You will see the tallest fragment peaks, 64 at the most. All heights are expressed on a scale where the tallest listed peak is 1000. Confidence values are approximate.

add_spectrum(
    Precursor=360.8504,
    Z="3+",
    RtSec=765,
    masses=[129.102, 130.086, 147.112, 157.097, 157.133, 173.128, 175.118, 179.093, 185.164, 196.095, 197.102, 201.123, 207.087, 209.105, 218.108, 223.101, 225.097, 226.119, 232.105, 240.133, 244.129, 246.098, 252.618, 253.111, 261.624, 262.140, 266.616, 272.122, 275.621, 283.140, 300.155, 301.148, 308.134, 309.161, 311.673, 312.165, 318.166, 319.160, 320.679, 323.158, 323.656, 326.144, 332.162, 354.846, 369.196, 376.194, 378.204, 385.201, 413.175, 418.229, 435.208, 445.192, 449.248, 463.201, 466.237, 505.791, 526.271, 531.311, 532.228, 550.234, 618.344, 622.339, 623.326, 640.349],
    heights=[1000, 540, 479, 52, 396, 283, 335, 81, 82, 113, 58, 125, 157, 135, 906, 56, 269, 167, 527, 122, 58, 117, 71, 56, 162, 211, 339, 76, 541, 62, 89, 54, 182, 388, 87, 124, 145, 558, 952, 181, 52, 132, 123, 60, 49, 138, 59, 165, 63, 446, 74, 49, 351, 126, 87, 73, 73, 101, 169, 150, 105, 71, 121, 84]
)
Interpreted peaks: y1 = 147.112, y2 = 262.140, y3 = 319.160, y4 = 418.229, y5 = 531.311, y6 = 618.344, y7²⁺ = 378.204, b2 = 225.097, b3 = 326.144, b4 = 463.201, b4²⁺ = 232.105, b5 = 550.234, b5²⁺ = 275.621, b6²⁺ = 332.162, y1-H2O = 129.102, y1-NH3 = 130.086, y2-H2O = 244.129, y3-H2O = 301.148, y7-H2O²⁺ = 369.196, b2-H2O = 207.087, b3-H2O = 308.134, b4-H2O = 445.192, b4-H2O²⁺ = 223.101, b5-H2O = 532.228, b5-H2O²⁺ = 266.616, b6-H2O²⁺ = 323.158, a2 = 197.102, a4 = 435.208, parent-H2O³⁺ = 354.846, internal VG = 157.097, internal SL-CO = 173.128, internal SL = 201.123, internal VGD = 272.122, internal STHS = 413.175
Ranked matches:
* HSTHSLVGDK [confident, 99%]
PTMs: none; Formula: C45H73N15O16; Theoretical neutral mass: 1079.5360 Da; Error: -6.1 ppm; Intensity explained: 56%; Taxon: Mus musculus; Termini: one end was not made by the enzyme; Order taken from the database: H1-S2

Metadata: The biological source of the sample is Mus musculus. Proteomic profiling of mouse male germ cells isolated at nine sub-stages of spermatogenesis, from spermatogonia through meiosis to round spermatids. Each sample's peptides were split into five high-pH fractions and each fraction was analysed three times. Conditions of this sample: material: male germ cells; time: round spermatids; fraction: fraction 1. Digested with trypsin. The peptide ions were fragmented by HCD; the mass spectrometer was Q Exactive HF.